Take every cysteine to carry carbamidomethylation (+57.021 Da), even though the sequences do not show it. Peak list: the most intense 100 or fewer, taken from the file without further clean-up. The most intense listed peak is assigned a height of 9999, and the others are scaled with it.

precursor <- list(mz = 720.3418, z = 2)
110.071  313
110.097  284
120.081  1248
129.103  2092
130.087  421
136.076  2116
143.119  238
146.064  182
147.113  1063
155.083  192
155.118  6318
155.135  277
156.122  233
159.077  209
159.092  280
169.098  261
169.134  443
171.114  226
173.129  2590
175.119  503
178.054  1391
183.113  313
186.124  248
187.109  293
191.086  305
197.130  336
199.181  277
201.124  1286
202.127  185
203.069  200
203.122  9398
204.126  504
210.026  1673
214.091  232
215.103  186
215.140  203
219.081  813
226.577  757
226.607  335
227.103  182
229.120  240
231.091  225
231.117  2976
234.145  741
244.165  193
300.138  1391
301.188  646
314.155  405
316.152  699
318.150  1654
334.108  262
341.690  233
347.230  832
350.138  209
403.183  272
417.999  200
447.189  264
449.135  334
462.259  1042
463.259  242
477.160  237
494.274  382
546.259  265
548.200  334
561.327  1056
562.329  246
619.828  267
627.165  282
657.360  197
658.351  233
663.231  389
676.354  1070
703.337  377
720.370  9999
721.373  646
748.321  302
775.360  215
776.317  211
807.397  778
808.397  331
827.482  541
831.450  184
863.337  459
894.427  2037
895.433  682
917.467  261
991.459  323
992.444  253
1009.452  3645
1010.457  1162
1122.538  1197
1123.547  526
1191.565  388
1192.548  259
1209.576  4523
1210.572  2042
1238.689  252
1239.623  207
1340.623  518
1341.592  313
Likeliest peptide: VMSLDSMDVDLSK [99%]
Mods: none
Elemental formula: C59H102N14O23S2
Share of listed intensity explained: 58%
Cleavages seen: 12 of 12
Observed mass: 1438.669 Da
Order taken from the database: none
Ion assignments: 129.10: y1-H2O; 130.09: y1-NH3; 147.11: y1; 173.13: internal-SL-CO; 183.11: internal-SL-H2O; 187.11: internal-DV-CO; 191.09: internal-MS-CO; 201.12: internal-SL; 202.13: internal-SL isotope; 203.12: a2; 204.13: a2 isotope; 215.10: internal-DV; 219.08: internal-MS; 229.12: internal-LD; 231.12: b2; 234.15: y2; 300.14: b3-H2O; 316.15: internal-SLD; 318.15: b3; 334.11: internal-DSM; 347.23: y3; 403.18: internal-SLDS; 447.19: internal-MSLD; 449.14: internal-DSMD; 462.26: y4; 463.26: y4 isotope; 546.26: b5; 561.33: y5; 562.33: y5 isotope; 658.35: y6-H2O; 676.35: y6; 807.40: y7; 808.40: y7 isotope; 894.43: y8; 895.43: y8 isotope; 991.46: y9-H2O; 1009.45: y9; 1010.46: y9 isotope; 1122.54: y10; 1123.55: y10 isotope; 1191.57: y11-H2O; 1192.55: y11-NH3; 1209.58: y11; 1210.57: y11 isotope; 1340.62: y12

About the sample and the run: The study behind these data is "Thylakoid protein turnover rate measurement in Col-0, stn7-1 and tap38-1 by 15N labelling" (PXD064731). The material is from Arabidopsis thaliana. Experimental condition: strain: Col-0; genotype: wild type; treatment: 15N metabolic labelling. Enzyme: trypsin. Measured on Orbitrap Exploris 240 (HCD).